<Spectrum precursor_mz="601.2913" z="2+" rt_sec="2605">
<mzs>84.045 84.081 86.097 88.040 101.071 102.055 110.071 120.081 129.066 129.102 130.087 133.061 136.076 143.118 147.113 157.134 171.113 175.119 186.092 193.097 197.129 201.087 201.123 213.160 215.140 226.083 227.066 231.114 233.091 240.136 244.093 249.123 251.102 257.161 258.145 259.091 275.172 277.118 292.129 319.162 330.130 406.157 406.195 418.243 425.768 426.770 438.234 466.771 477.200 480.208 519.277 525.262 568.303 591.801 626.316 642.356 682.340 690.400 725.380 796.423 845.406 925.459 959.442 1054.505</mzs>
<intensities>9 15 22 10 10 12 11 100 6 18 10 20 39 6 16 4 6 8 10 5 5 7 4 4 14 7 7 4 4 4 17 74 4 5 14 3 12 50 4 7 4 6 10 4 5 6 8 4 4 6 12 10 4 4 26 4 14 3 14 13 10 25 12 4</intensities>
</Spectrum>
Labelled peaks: 147.113 = y(1) +K, 275.172 = y(2) +Q, 438.234 = y(3) +Y, 525.262 = y(4) +S, 626.316 = y(5) +T, 725.380 = y(6) +V, 796.423 = y(7) +A, 925.459 = y(8) +E, 1054.505 = y(9) +E, 277.118 = b(2) +FE, 406.157 = b(3) +E, 477.200 = b(4) +A, 129.102 = y(1)-18, 130.087 = y(1)-17, 257.161 = y(2)-18, 258.145 = y(2)-17, 249.123 = a(2), 143.118 = internal AV-28, 171.113 = internal AV, 201.087 = internal EA, 201.123 = internal VT, 233.091 = internal SY-18, 251.102 = internal SY, 259.091 = internal EE, 292.129 = internal YQ, 330.130 = internal EEA, 480.208 = internal TSYQ, 84.045 = immonium E-18, 84.081 = immonium K-17, 101.071 = immonium Q, 102.055 = immonium E, 120.081 = immonium F, 136.076 = immonium Y
Ranked matches:
  FEEAVTSYQK: 99%
Modified residues: none
Chemical formula: C54H80N12O19
Error: +1.5 ppm
Intensity explained: 68%
Cleavages seen: 9 of 9
Protein: Small glutamine-rich tetratricopeptide repeat-containing protein beta (Sgtb, Q8VD33)
Location: 169-178
Organism: Mus musculus
Likely interfering peptide: DQNYYLSGDK (2+, m/z 601.77): 244.093 = b(2), 319.162 = y(3), 406.195 = y(4), 519.277 = y(5), 682.340 = y(6), 845.406 = y(7), 959.442 = y(8)

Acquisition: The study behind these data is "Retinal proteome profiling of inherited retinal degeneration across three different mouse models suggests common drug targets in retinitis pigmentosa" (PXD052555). Sampled organism(s): Mus musculus. The sample: material: retina; genotype: wild type; health: healthy; time: postnatal day 38; setting: dark rearing to postnatal day 28, then cyclic light rearing for 9 days; sex: female. Proteolysis: trypsin. Setup: Q Exactive, HCD.